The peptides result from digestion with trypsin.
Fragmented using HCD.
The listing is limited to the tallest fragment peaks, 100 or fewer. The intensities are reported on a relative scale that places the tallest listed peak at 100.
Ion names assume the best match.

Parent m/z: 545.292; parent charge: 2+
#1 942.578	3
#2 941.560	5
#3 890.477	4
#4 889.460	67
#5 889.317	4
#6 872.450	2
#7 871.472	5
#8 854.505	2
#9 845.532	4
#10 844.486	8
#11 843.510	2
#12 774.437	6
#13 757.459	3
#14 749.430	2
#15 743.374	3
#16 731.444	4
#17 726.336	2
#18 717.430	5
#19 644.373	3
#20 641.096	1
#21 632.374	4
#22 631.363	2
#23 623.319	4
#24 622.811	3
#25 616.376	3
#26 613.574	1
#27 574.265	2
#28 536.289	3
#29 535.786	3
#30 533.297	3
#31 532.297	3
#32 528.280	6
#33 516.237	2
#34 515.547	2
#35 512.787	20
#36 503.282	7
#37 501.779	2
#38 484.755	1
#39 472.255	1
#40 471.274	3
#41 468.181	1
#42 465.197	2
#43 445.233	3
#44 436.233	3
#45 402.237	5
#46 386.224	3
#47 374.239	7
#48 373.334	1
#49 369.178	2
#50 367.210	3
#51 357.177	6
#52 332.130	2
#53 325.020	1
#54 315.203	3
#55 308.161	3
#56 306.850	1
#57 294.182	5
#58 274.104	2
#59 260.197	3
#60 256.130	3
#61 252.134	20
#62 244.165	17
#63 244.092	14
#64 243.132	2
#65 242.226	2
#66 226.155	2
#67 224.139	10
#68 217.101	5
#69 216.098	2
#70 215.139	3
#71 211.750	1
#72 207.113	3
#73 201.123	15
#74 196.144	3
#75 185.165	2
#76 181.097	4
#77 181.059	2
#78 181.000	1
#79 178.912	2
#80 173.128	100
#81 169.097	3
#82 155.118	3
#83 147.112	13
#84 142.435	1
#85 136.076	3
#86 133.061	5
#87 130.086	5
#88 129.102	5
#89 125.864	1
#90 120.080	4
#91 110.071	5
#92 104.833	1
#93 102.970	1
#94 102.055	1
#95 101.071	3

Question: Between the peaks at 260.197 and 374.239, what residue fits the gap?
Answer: Difference 114.042, in line with asparagine (N) (residue mass 114.043).

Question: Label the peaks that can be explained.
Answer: 147.112 -> y1 +K | 260.197 -> y2 +L | 374.239 -> y3 +N | 503.282 -> y4 +E | 774.437 -> y7 +GTI | 889.460 -> y8 +N[+0.9840] | 445.233 -> y8^2 | 501.779 -> y9^2 +L | 201.123 -> b2 +SL | 129.102 -> y1-H2O | 130.086 -> y1-NH3 | 436.233 -> y8-H2O^2 | 173.128 -> a2 | 536.289 -> prec-H2O^2 | 215.139 -> int(TI) | 216.098 -> int(EN-CO) | 243.132 -> int(IE) | 244.092 -> int(EN) | 274.104 -> int(N[+0.9840]GT) | 357.177 -> int(IEN) | 102.055 -> imm E

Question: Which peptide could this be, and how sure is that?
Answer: SLN[+0.9840]GTIENLK
Confidence: confident, 99%

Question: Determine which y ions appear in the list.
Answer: y1, y2, y3, y4, y7, y8 and y9.